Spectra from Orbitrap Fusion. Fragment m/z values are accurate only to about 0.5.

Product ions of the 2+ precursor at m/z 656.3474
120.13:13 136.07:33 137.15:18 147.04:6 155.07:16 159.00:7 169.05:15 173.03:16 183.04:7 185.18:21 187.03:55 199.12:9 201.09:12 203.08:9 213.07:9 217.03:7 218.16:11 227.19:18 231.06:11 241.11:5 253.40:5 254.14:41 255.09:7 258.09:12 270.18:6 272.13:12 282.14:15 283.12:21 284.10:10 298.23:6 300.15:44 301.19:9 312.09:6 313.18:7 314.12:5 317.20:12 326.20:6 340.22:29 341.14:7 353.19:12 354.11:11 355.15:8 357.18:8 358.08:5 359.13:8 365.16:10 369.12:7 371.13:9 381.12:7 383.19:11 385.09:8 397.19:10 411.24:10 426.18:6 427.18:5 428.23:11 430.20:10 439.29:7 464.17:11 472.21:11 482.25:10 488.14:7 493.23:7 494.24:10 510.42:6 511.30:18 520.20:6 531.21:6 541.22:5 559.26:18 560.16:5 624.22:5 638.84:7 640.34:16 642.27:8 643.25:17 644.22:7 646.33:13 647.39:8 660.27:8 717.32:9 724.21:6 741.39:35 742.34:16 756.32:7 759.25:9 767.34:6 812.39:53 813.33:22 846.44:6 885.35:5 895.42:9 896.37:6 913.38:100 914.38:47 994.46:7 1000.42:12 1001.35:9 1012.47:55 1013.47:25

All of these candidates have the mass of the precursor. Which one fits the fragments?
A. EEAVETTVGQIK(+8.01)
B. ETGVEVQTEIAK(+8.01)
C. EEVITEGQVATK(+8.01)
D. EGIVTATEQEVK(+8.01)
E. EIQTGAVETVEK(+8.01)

The answer is EGIVTATEQEVK(+8.01), option D. Count of matched b and y ions: 1 for A, 3 for B, 4 for C, 12 for D and 6 for E.

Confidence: near certain, 99%
What each peak is:
155.07  y1
254.14  y2
383.19  y3
511.30  y4
640.34  y5
741.39  y6
812.39  y7
913.38  y8
1012.47  y9
187.03  b2
300.15  b3
365.16  y3-H2O
493.23  y4-H2O
494.24  y4-NH3
895.42  y8-H2O
994.46  y9-H2O
169.05  b2-H2O
282.14  b3-H2O
381.12  b4-H2O
482.25  b5-H2O
159.00  a2
272.13  a3
472.21  a5
371.13  y6++ or a4
742.34  y6 iso1
813.33  y7 iso1
914.38  y8 iso1
1013.47  y9 iso1